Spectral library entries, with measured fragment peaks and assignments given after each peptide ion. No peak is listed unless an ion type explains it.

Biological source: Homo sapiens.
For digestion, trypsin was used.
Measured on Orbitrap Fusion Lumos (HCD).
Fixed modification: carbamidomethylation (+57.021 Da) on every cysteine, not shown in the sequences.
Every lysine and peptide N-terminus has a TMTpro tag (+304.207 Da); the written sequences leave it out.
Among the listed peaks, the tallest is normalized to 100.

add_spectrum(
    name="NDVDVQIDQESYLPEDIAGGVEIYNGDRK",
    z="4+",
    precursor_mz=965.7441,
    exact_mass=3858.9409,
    ions={136.076: (8, "Imm-Y"), 199.107: (3, "internal-PE-CO"), 227.102: (4, "internal-PE"), 228.134: (3, "internal-VQ"), 244.093: (6, "internal-DQ"), 258.108: (4, "internal-QE"), 342.129: (17, "internal-PED"), 357.177: (8, "internal-QID"), 373.135: (5, "internal-DQE"), 451.320: (4, "y1"), 455.213: (8, "internal-LPED"), 526.251: (3, "internal-PEDIA"), 534.284: (8, "b2"), 585.334: (2, "y7++"), 607.421: (8, "y2"), 633.353: (11, "b3"), 679.690: (4, "y16+++"), 748.380: (42, "b4"), 756.410: (11, "y11++"), 756.912: (13, "y11++ isotope"), 791.929: (13, "y12++"), 847.448: (31, "b5"), 893.512: (3, "y5"), 905.984: (7, "y14++"), 906.486: (10, "y14++ isotope"), 970.506: (4, "y15++"), 975.506: (42, "b6"), 1010.527: (4, "y16-NH3++"), 1019.032: (54, "y16++"), 1019.533: (100, "y16++ isotope"), 1056.575: (5, "y6"), 1075.573: (7, "y17++"), 1076.075: (15, "y17++ isotope"), 1088.590: (24, "b7"), 1169.656: (3, "y7"), 1200.621: (3, "y19++"), 1201.123: (6, "y19++ isotope"), 1203.616: (15, "b8"), 1298.703: (4, "y8"), 1511.811: (5, "y11"), 1512.816: (6, "y11 isotope"), 1582.851: (6, "y12")}
)
ID confidence: 99%

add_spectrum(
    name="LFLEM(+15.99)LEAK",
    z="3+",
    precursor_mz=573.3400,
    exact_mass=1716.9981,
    ions={120.081: (7, "Imm-F"), 215.139: (8, "internal-LE-CO"), 226.163: (2, "y1++"), 233.132: (10, "internal-M(+15.99)L-CO"), 243.134: (12, "internal-LE"), 259.075: (13, "internal-EM(+15.99)-H2O"), 261.127: (5, "internal-M(+15.99)L"), 261.682: (2, "y2++"), 277.085: (26, "internal-EM(+15.99)"), 305.214: (11, "whole tag"), 372.158: (6, "internal-LEM(+15.99)-H2O"), 390.169: (11, "internal-LEM(+15.99)"), 390.304: (7, "a1"), 418.299: (40, "b1"), 451.320: (63, "y1"), 522.357: (100, "y2"), 537.238: (2, "internal-FLEM(+15.99)"), 537.372: (7, "a2"), 552.008: (2, "precursor-CH4SO+++"), 565.367: (98, "b2"), 633.389: (15, "y3-H2O"), 650.456: (8, "a3"), 651.400: (51, "y3"), 678.451: (77, "b3"), 746.475: (2, "y4-H2O"), 764.484: (20, "y4"), 779.499: (7, "a4"), 807.494: (87, "b4"), 890.530: (11, "b5-CH4SO"), 936.520: (2, "b5-H2O"), 937.519: (2, "b5-H2O isotope"), 954.529: (31, "b5")}
)
ID confidence: 99%